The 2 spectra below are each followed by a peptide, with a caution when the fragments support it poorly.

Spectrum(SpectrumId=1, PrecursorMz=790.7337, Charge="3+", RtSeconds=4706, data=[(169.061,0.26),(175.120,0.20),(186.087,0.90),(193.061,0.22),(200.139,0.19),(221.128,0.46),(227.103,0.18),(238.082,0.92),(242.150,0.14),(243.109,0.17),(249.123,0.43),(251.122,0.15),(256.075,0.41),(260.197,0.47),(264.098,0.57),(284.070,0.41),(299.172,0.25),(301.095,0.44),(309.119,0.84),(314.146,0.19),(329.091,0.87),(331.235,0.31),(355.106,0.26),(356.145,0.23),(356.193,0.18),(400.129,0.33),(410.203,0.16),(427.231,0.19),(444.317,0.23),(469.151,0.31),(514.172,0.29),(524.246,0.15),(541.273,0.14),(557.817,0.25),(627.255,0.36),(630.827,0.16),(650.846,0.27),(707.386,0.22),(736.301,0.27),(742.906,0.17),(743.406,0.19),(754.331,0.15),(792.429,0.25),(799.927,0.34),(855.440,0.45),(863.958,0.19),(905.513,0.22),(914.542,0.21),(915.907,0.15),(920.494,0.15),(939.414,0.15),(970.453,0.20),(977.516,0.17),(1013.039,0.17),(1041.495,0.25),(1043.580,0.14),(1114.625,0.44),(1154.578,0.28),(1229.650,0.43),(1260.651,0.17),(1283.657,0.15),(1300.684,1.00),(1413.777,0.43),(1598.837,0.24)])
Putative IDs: unidentified

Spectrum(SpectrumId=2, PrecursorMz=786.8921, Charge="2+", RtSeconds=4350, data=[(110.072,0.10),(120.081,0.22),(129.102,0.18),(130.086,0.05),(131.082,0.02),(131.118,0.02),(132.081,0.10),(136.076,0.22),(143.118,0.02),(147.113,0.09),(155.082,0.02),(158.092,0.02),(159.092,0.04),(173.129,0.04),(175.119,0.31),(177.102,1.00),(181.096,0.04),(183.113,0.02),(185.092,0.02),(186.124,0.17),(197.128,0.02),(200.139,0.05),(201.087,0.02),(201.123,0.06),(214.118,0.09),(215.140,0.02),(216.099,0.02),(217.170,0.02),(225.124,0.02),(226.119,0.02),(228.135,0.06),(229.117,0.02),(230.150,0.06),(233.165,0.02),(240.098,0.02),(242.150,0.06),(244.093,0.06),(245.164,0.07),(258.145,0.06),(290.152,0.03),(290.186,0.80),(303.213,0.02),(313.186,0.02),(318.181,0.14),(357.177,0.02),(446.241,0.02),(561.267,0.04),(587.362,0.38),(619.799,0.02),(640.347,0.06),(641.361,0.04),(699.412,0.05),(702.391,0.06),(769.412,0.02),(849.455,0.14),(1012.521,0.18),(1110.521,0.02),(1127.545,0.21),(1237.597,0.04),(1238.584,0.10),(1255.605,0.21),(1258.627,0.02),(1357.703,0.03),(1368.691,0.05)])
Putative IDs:
#1 [Carbamidomethyl]-FLQDYFDGNLKR (prob. 0.80)
#2 anything else (prob. 0.20)
Assigned peaks: Imm-F at 120.081, Imm-Y at 136.076, y1-NH3 at 158.092, y1 at 175.119, a1 at 177.102, int(NL-CO) at 200.139, int(QD-CO) at 216.099, int(NL) at 228.135, int(LQ) at 242.150, int(QD) at 244.093, a2 at 290.186, y2 at 303.213, b2 at 318.181, int(LQD) at 357.177, b3 at 446.241, b4 at 561.267, y5 at 587.362, y10-NH3 2+ at 619.799, y6 at 702.391, y7 at 849.455, y8 at 1012.521, y9-NH3 at 1110.521, y9 at 1127.545, y10-H2O at 1237.597, y10-NH3 at 1238.584, y10 at 1255.605, y11 at 1368.691

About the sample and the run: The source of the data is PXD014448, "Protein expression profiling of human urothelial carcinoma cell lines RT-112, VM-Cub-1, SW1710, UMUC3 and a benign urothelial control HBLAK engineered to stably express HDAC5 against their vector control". Sample from Homo sapiens. The study examines how stable lentiviral overexpression of HDAC5 changes the proteome of four urothelial carcinoma cell lines (RT112, VM-Cub-1, SW1710, UM-UC-3), each compared with its vector-only control. A benign immortalized urothelial cell line (HBLAK) with vector only was included as a non-cancerous reference. Experimental condition: strain: HBLAK; material: cultured cells; genotype: empty vector control; health: benign urothelial; medium: CnT-Prime epithelial culture medium. The digesting enzyme was trypsin. Spectra from Q Exactive, fragmentation method HCD.